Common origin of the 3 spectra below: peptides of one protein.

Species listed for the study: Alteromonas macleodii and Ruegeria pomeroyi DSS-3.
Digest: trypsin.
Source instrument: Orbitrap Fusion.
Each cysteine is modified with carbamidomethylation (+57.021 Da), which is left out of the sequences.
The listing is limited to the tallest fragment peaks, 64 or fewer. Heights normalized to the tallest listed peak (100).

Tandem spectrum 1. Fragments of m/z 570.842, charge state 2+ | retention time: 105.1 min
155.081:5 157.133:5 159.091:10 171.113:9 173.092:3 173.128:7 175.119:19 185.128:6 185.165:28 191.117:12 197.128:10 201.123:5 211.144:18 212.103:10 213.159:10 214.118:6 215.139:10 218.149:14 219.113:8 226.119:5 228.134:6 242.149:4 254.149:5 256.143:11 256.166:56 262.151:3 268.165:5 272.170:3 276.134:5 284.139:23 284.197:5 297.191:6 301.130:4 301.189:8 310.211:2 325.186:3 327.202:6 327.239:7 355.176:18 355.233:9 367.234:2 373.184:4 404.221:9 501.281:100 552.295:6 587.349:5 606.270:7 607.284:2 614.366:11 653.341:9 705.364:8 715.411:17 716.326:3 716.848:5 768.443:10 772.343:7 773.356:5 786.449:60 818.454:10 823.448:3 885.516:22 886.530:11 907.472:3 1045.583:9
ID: AALVATLPWAK
Match probability: 0.99
Other possibilities: none found
Fragment matches: 155.081: int. AT-H2O, 157.133: int. AL-CO, 159.091: immonium W, 171.113: int. VA, 173.092: int. AT, 185.128: int. AL, 185.165: int. LV-CO, 201.123: y2-NH3, 211.144: int. LP, 213.159: int. LV, 215.139: int. TL, 218.149: y2, 256.143: int. PW-CO, 256.166: b3, 284.139: int. PW, 284.197: int. ALV, 327.239: a4, 355.176: int. PWA, 355.233: b4, 501.281: y4, 614.366: y5, 715.411: y6, 768.443: y7-H2O, 786.449: y7, 885.516: y8
Probably mixed in: VPTTGNSDLGITFVMR (3+), giving 175.119: y1, 197.128: b2, 552.295: y4, 653.341: y5, 772.343: b8, 823.448: y7

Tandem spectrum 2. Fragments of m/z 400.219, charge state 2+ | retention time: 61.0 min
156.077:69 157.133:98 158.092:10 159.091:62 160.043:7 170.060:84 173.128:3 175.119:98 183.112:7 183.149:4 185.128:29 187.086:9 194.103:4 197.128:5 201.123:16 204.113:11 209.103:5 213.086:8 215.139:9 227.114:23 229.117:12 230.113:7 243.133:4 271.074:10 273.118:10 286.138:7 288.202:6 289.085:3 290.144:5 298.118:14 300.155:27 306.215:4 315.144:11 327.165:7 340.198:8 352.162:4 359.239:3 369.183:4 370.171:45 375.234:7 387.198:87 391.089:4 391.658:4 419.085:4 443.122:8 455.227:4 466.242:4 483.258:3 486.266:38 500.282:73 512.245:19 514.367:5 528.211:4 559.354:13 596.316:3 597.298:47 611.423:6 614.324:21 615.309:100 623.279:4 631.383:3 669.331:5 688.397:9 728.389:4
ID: ALDLPDR
Match probability: 0.99
Other possibilities: none found
Fragment matches: 157.133: a2, 158.092: y1-NH3, 175.119: y1, 185.128: b2, 201.123: int. LD-CO, 213.086: int. PD, 229.117: int. LD, 273.118: y2-NH3, 290.144: y2, 300.155: b3, 370.171: y3-NH3, 387.198: y3, 483.258: y4-NH3, 500.282: y4, 597.298: y5-H2O, 615.309: y5, 728.389: y6

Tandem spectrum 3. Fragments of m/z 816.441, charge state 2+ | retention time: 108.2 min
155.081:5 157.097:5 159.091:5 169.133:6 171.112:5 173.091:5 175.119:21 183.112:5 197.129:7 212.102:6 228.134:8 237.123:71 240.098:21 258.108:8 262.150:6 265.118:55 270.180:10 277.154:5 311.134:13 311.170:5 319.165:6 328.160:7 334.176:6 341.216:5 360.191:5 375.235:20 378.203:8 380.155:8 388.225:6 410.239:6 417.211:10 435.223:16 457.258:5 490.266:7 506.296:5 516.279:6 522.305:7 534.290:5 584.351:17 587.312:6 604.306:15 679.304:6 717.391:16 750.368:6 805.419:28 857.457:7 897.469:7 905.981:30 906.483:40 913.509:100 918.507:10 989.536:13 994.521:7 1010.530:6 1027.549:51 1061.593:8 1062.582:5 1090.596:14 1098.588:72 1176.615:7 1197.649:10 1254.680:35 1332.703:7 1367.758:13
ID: TYLGVANPVLNDLSR
Match probability: 0.99
Other possibilities: none found
Fragment matches: 157.097: int. GV, 169.133: int. PV-CO, 171.112: int. LG, 175.119: y1, 197.129: int. PV, 212.102: int. NP, 228.134: int. LN, 237.123: a2, 262.150: y2, 265.118: b2, 270.180: int. LGV, 277.154: int. YL, 311.170: int. NPV, 334.176: int. YLG, 341.216: int. LGVA, 360.191: b3-H2O, 375.235: y3, 378.203: b3, 417.211: b4-H2O, 435.223: b4, 457.258: y8++, 490.266: y4, 506.296: a5, 516.279: b5-H2O, 534.290: b5, 587.312: b6-H2O, 604.306: y5, 717.391: y6, 913.509: y8, 1010.530: y9-NH3, 1027.549: y9, 1098.588: y10, 1197.649: y11, 1254.680: y12, 1367.758: y13
Probably mixed in: EQACFPPGNLGVDKYWPVVNR (3+), giving 258.108: b2, 584.351: y5, 1061.593: y8, 1176.615: y9, 1332.703: y11

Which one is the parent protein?
DNA alkylation repair enzyme (SPO2798, Q5LPQ0, Ruegeria pomeroyi).

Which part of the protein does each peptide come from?
TYLGVANPVLNDLSR (30-44), ALDLPDR (49-55), AALVATLPWAK (141-151).

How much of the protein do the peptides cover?
The protein has 228 residues and they cover 33 of them (14%).